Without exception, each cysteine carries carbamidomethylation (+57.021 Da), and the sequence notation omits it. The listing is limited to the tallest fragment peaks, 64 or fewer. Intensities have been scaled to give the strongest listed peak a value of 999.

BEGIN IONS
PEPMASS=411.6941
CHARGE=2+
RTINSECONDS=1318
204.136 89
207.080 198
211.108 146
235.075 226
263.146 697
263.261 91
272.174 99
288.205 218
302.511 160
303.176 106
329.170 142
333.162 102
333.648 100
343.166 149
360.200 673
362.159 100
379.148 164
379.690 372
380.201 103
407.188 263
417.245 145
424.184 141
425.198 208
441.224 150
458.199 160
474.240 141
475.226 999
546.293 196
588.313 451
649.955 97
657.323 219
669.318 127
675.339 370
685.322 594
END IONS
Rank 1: M[+15.9949]SLN[+0.9840]GQR
Conf.: 0.99
Mods: oxidation on M1 and deamidation on N4
Chemical formula: C31H55N11O13S
Theoretical neutral mass: 821.3702 Da
Error: +4.2 ppm
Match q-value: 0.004
Protein: Insulin-like growth factor-binding protein 2 (IGFBP2, P18065)
Position in protein: 274-280
Species: Homo sapiens
Neutral mass: 821.374 Da
Residues whose order the peaks leave open: Q6-R7
Fragment assignments: 207.080 [a2] | 235.075 [b2] | 303.176 [y2] | 329.170 [y6-H2O²⁺] | 343.166 [y3-NH3] | 360.200 [y3] | 458.199 [y4-NH3] | 475.226 [y4] | 588.313 [y5] | 657.323 [y6-H2O] | 675.339 [y6]

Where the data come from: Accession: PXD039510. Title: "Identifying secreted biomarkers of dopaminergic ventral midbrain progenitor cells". Species of origin: Homo sapiens. The peptides result from digestion with trypsin. MS/MS fragmentation: HCD.